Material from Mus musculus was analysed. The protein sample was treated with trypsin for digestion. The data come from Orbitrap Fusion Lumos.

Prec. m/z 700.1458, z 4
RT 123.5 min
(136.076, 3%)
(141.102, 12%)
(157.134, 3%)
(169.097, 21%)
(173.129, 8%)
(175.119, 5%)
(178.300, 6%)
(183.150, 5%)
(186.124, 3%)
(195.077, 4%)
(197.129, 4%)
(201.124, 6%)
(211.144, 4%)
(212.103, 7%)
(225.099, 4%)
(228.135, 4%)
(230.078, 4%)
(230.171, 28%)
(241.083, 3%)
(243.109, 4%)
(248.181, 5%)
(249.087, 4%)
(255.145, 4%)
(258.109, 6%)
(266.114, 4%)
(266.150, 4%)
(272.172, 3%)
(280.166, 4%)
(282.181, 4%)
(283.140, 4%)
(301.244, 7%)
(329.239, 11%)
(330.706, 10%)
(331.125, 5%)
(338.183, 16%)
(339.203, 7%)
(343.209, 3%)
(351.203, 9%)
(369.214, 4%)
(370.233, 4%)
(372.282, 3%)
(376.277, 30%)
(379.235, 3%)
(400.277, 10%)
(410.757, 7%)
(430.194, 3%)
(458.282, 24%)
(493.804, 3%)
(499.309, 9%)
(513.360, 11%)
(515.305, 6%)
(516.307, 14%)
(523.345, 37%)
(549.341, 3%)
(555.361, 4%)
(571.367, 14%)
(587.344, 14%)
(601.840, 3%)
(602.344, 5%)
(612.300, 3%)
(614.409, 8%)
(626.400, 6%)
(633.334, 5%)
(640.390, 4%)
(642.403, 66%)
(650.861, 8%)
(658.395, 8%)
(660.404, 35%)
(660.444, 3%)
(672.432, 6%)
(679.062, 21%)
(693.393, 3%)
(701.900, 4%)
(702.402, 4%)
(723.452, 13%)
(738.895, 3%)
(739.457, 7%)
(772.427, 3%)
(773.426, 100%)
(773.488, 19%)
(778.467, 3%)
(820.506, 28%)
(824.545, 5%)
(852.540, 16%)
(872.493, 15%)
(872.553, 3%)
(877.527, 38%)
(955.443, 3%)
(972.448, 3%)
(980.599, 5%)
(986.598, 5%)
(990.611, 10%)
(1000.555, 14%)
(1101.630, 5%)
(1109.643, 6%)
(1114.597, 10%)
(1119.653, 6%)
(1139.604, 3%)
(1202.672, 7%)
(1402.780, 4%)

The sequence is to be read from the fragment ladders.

Precursor (4+) at m/z 700.1458: neutral mass 2796.554 Da.

y series, C-terminal residue first, counted from water plus a proton (19.018):
y1 376.277: +357.259 = K(+229.16)
y2 523.345: +147.068 = F
y3 660.404: +137.059 = H
y4 773.488: +113.084 = L/I
y5 872.553: +99.065 = V
y6 986.598: +114.045 = N
y7 1101.630: +115.032 = D
y8 1202.672: +101.042 = T
y10 1402.780: +200.108 = a gap consistent with L/I + S, or T + V
From the last y ion to the intact peptide (MH+): 1394.78 = an unassigned stretch

From a start of one proton (1.007), the b ions read from the N-terminal end:
b1 329.239: +328.232 = V with the terminal +229.16
b2 458.282: +129.043 = E
b3 571.367: +113.085 = L/I
b4 658.395: +87.028 = S
b5 773.426: +115.031 = D
b6 872.493: +99.067 = V
b7 1000.555: +128.062 = Q
b8 1114.597: +114.042 = N

Across the two ladders, b 1114.597 to the complement of y 1402.780: 281.19 = an unassigned stretch

That gives [TMT6plex]-VELSDVQN[281.19 Da][200.108 Da]TDNVLHFK[TMT6plex]; these steps do not settle the rest. Any L could be I.

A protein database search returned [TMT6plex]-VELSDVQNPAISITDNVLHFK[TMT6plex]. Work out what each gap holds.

PAI weighs 281.174, for the gap of 281.19.
SI weighs 200.116, for the gap of 200.108.
Its calculated mass is 2796.543 Da, and the precursor gives 2796.554.

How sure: 0.99
Peak annotations: b(5) 773.43, y(2) 523.35, y(3) 660.40, y(1) 376.28, whole tag 230.17, b(2) 458.28, y(4) 773.49, b(6) 872.49, b(3) 571.37, b(7) 1000.56, b(1) 329.24, y(3)²⁺ 330.71, b(8) 1114.60, b(4) 658.40, a(1) 301.24, y(8) 1202.67, TDN internal 331.13, y(6) 986.60, y(8)²⁺+i 602.34, y(7) 1101.63, b(4)-H2O 640.39, y(10)²⁺+i 702.40, NPA internal 283.14, y(10)²⁺ 701.90, y(10) 1402.78, PAI internal 282.18, PAIS internal 369.21, y(5) 872.55, y(8)²⁺ 601.84, SDVQ internal 430.19, y(6)²⁺ 493.80
Likely interfering peptide: [TMT6plex]-GILEPLQELGPPALVAPR [z=3] - y(1) 175.12, y(2) 272.17, y(3) 343.21, b(2) 400.28, b(3) 513.36, y(5) 555.36, y(6) 626.40, b(4) 642.40, y(7) 723.45, b(5) 739.46, y(8) 820.51, b(6) 852.54, y(9) 877.53, b(7) 980.60, y(10) 990.61, b(8) 1109.64, y(11) 1119.65